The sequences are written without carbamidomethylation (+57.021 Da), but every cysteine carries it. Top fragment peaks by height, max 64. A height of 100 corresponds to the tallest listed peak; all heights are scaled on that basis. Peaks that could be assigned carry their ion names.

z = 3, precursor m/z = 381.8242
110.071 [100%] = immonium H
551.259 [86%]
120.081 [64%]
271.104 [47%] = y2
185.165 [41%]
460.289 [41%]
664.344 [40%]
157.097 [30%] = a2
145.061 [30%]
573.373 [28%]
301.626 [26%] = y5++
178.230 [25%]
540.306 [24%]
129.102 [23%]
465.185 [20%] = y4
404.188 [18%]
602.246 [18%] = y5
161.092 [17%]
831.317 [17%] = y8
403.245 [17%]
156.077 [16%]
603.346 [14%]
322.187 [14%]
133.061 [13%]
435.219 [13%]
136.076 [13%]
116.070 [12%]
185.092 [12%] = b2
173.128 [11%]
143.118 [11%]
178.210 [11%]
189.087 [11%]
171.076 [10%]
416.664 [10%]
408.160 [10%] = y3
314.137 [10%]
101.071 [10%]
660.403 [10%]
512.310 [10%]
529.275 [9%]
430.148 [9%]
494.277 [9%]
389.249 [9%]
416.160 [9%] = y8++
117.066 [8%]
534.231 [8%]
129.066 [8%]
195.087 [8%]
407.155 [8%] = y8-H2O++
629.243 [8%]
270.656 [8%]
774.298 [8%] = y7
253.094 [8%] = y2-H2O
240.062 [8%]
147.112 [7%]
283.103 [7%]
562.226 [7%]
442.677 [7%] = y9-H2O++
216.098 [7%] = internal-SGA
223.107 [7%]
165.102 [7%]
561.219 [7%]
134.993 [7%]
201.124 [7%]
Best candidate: PSGAGGDHGHHD
Probability: 99%
Mods: none
Elemental formula: C45H62N18O18
Monoisotopic mass: 1142.4489 Da
Precursor error: +1.6 ppm
Neutral mass: 1142.451 Da
Stretches of unproven order: P1-S2, G3-A4, G6-D7, H11-D12

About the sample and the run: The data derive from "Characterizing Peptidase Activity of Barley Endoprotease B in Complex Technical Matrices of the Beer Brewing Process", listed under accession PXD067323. The study covers Hordeum vulgare subsp. vulgare and Komagataella phaffii. A protease was not used on the sample before the peptides were measured. Spectra were acquired by HCD fragmentation; the instrument was Orbitrap Fusion Lumos.